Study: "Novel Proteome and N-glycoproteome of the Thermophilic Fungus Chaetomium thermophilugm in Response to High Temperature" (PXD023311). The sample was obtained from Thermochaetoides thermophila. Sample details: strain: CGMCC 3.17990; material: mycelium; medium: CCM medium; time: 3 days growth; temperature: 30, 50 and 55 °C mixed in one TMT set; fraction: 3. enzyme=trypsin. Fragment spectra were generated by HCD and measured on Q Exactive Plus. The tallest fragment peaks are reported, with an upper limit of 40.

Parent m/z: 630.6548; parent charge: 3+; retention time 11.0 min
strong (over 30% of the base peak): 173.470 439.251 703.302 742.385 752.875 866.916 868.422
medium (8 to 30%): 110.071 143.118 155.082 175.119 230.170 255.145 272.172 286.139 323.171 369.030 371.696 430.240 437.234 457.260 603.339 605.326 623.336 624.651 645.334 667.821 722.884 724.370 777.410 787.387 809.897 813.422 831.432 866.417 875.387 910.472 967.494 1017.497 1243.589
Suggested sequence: (+229.16)-SSSRPEGESSTIGNPR
ID confidence: 99%
PTMs: a TMT 6/10/11-plex tag on the N-terminus; Molecular formula: C73[13C]4H129N24[15N]O30; Bonds covered: 9 of 15; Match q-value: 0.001; Protein: C2 domain-containing protein (CTHT_0063950, G0SEJ3); Residues: 165-180; Taxon: Chaetomium thermophilum; Precursor neutral mass: 1888.943 Da; Residues whose order the peaks leave open: S2-R4, P5-E6, G7-E8, S9-T11
Peak assignments:
m/z 752.875: b(13)^2
m/z 255.145: y(2)-NH3
m/z 809.897: b(14)^2
m/z 230.170: tag ion
m/z 1017.497: y(10)
m/z 831.432: y(8)
m/z 175.119: y(1)
m/z 724.370: b(12)^2
m/z 1243.589: y(12)
m/z 272.172: y(2)
m/z 813.422: y(8)-H2O
m/z 667.821: b(11)^2
m/z 437.234: b(6)^2
m/z 787.387: y(15)^2
m/z 624.651: precursor-H2O^3